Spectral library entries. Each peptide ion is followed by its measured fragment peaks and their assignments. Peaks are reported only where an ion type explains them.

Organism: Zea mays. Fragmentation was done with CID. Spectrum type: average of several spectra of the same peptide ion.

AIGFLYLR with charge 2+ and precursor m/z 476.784
288.19 ... 1% y2, 389.21 ... 3% b4, 434.23 ... 2% y3-NH3, 451.26 ... 11% y3, 564.34 ... 18% y4, 711.41 ... 12% y5,
751.40 ... 3% y6-NH3, 768.43 ... 100% y6, 881.52 ... 4% y7
ID confidence: 99%